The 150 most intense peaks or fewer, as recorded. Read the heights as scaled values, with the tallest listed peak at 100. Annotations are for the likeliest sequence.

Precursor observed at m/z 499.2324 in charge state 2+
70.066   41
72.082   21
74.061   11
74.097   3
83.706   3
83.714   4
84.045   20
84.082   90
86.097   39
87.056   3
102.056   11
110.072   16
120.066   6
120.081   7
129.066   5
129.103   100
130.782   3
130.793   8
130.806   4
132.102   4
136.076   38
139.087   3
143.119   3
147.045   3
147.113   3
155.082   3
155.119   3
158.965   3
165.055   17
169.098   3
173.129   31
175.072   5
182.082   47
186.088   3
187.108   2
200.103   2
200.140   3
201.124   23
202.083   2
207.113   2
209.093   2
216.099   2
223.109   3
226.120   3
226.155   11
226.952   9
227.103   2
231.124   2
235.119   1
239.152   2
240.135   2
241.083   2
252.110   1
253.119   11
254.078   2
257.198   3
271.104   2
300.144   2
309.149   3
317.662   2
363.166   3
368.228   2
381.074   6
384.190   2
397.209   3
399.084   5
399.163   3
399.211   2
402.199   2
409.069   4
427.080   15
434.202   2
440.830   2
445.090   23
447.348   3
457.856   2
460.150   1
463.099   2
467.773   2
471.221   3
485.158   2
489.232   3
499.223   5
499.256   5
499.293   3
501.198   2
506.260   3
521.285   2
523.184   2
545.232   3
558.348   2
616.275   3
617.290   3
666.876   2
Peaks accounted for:
- 72.082: immonium V
- 74.061: a_1
- 84.045: immonium Q-17
- 87.056: immonium N
- 136.076: immonium Y
- 173.129: a_2
- 182.082: y_1
- 201.124: b_2
- 253.119: y_2
- 363.166: y_3-18
- 384.190: b_4-18
- 402.199: b_4
- 471.221: b_5-18
- 489.232: b_5
- 617.290: b_6
Best candidate: TVSNSQQAY
Reliability: 0.99
Modifications: none
Explained intensity: 28%
Bond coverage: 6 of 8
Source protein: 14-3-3 protein beta/alpha (YWHAB, P31946)
Species: Homo sapiens

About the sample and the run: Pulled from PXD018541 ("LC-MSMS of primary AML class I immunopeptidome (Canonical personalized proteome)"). Sampled organism(s): Homo sapiens. Experimental condition: material: leukemic blasts; clinical group: acute myeloid leukemia; extract: MHC class I peptides. Digestion enzyme: none used. Instrument: Q Exactive HF.